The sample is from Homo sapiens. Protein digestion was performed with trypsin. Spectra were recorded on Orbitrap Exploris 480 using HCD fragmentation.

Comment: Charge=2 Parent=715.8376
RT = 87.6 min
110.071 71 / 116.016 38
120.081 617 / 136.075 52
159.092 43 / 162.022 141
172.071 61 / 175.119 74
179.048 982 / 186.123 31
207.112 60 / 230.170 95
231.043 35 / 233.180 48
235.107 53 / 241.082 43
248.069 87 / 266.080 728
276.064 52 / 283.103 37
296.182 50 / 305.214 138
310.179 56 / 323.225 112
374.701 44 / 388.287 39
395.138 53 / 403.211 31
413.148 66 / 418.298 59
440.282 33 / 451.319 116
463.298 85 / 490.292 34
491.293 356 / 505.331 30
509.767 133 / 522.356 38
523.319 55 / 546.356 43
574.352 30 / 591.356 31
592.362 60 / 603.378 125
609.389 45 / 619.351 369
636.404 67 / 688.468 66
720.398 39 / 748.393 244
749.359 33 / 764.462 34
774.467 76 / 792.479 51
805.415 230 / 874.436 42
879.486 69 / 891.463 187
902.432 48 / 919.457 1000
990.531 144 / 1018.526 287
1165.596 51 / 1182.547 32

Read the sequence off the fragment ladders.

The precursor at m/z 715.8376 with charge 2+ has a neutral mass of 1429.661 Da.

y series, read from the C-terminus, beginning at water plus a proton (19.018):
y1 179.048: +160.030 = C(+57.02)
y2 266.080: +87.032 = S
y3 413.148: +147.068 = F
From: last y ion; to: whole peptide (MH+); difference: 1017.52 = an open gap

Here is the b series, read from the N-terminus and starting from a proton (1.007):
b1 491.293: +490.286 = W with the terminal +304.21
b2 619.351: +128.058 = Q
b3 748.393: +129.042 = E
b4 805.415: +57.022 = G
b5 919.457: +114.042 = N
b6 1018.526: +99.069 = V
b7 1165.596: +147.070 = F
Delta mass, final b ion to full peptide (MH+ minus water): 247.06 = a gap consistent with C(+57.02) + S

For the matched peptide, (tmtpro)-WQEGNVFSC(cam), the calculated mass is 1429.662 Da.

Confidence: very high
Labelled peaks: y1 +C(cam) at 179.048, y2 +S at 266.080, y3 +F at 413.148, b1 +(tmtpro)-W at 491.293, b2 +Q at 619.351, b3 +E at 748.393, b4 +G at 805.415, b5 +N at 919.457, b6 +V at 1018.526, b7 +F at 1165.596, y2-H2O at 248.069, y3-H2O at 395.138, b5-NH3 at 902.432, a1 at 463.298, a2 at 591.356, a3 at 720.398, a5 at 891.463, a6 at 990.531, GN internal at 172.071, FS-CO internal at 207.112, FS internal at 235.107, immonium F at 120.081, immonium W at 159.092, tag ion at 305.214